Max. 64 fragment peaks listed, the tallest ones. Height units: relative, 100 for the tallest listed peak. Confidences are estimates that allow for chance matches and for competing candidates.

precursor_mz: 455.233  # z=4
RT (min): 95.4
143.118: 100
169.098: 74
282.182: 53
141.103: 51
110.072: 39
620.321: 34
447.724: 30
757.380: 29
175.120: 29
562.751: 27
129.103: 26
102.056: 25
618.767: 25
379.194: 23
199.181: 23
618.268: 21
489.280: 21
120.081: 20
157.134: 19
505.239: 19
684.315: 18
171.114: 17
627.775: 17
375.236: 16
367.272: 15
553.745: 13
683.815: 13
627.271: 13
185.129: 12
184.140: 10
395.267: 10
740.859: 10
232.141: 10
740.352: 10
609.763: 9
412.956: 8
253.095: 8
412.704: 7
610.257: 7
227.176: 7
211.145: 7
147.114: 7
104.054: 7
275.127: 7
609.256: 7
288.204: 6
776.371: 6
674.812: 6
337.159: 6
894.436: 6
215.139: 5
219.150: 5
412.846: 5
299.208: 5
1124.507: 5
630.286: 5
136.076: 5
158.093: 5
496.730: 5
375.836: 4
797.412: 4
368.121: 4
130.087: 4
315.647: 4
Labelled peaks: 175.120 is y1, 288.204 is y2, 375.236 is y3, 489.280 is y4, 620.321 is y5, 757.380 is y6, 379.194 is y6 2+, 894.436 is y7, 447.724 is y7 2+, 505.239 is y8 2+, 337.159 is y8 3+, 562.751 is y9 2+, 627.271 is y10 2+, 683.815 is y11 2+, 740.352 is y12 2+, 412.704 is y14 4+, 171.114 is b2, 158.093 is y1-NH3, 553.745 is y9-H2O 2+, 618.268 is y10-H2O 2+, 674.812 is y11-H2O 2+, 143.118 is a2, 141.103 is PA-CO internal, 157.134 is AL-CO internal, 169.098 is PA internal, 185.129 is AL internal, 199.181 is LI-CO internal, 211.145 is IP internal, 227.176 is LI internal, 253.095 is DH internal, 275.127 is HH internal, 282.182 is IPA internal, 368.121 is N(+0.98)DH internal, 395.267 is IPAL internal, 102.056 is imm E, 104.054 is imm M, 110.072 is imm H, 412.956 is y14 4+ 13C, 618.767 is y10-H2O 2+ 13C, 627.775 is y10 2+ 13C, 684.315 is y11 2+ 13C, 740.859 is y12 2+ 13C
Proposed peptides:
1. GIPALIEN(+0.98)DHHMNSIR | 99%
Bond coverage: 13 of 15; Stretches of unproven order: G1-I2, P3-A4

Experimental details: Material from Homo sapiens was analysed. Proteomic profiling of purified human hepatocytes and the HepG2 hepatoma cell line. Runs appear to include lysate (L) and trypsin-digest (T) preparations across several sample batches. Experimental condition: method: Q Exactive, LC-MS/MS. Proteins were cut into peptides with trypsin. Frag. method: HCD.